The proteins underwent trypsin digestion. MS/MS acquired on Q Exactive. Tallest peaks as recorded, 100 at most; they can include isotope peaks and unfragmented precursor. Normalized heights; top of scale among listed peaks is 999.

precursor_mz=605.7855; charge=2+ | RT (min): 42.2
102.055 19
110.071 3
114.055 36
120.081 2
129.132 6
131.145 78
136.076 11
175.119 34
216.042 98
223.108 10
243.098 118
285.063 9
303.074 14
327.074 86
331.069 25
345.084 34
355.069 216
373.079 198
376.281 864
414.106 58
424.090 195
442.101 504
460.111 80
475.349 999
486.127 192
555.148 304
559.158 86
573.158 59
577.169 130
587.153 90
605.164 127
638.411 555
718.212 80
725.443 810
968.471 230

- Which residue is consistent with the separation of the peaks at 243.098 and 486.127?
  Gap of 243.029 observed, consistent with residue mass 243.030 for tyrosine (Y) with phosphorylation.

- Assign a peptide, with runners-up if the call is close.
  [+42.0106]-AEY[+79.9663]SYVK[+229.1629]
Assignment confidence: firm, 99%

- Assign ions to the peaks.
  immonium E: 102.055
b1: 114.055
reporter: 129.132
reporter: 131.145
immonium Y: 136.076
immonium Y(ph): 216.042
b2: 243.098
internal Y[+79.9663]S-28: 303.074
internal Y[+79.9663]S: 331.069
internal EY[+79.9663]-28: 345.084
internal EY[+79.9663]-18: 355.069
internal EY[+79.9663]: 373.079
y1: 376.281
internal EY[+79.9663]S-18: 442.101
internal EY[+79.9663]S: 460.111
y2: 475.349
b3: 486.127
b4-18: 555.148
b4: 573.158
y3: 638.411
b5-18: 718.212
y4: 725.443
y5: 968.471

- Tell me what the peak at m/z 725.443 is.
  The peak at m/z 725.443 comes from y4, that is, the last 4 residues (SYVK), charge 1+.